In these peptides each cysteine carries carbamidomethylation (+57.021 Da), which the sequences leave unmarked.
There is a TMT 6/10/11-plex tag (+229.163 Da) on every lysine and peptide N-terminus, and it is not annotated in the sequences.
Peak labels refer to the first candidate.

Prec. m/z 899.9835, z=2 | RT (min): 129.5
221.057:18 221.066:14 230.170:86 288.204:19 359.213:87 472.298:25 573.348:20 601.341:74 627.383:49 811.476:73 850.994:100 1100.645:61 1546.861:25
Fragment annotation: 288.204 = y2 | 627.383 = y5 | 359.213 = b1 | 472.298 = b2 | 601.341 = b3 | 811.476 = b5 | 1100.645 = y10-H3PO4 | 573.348 = a3 | 850.994 = p-H3PO4(2+) | 230.170 = tag ion
Possible identities:
  ELEPLPPS(+79.97)PLELR (0.99)
Modifications: phosphorylation on S8; Calculated mass: 1797.9481 Da; Mass error: +2.4 ppm; Protein match: Adhesion G protein-coupled receptor B1 (Adgrb1, Q3UHD1); Residues: 1545-1557; Organism: Mus musculus; Precursor neutral mass: 1797.952 Da; Order not shown by the fragments: P4-L5, P6-S8, P9-E11, L12-R13

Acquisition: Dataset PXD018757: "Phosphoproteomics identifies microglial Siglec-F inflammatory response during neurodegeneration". The sample under study is from Mus musculus. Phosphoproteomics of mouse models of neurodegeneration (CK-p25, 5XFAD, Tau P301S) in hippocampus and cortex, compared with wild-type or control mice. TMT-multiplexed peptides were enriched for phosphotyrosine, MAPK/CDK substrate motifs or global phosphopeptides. Sample details: method: TMT labelled, phosphopeptide enrichment, LC-MS/MS. Enzyme used for proteolysis: trypsin. Acquired with HCD fragmentation.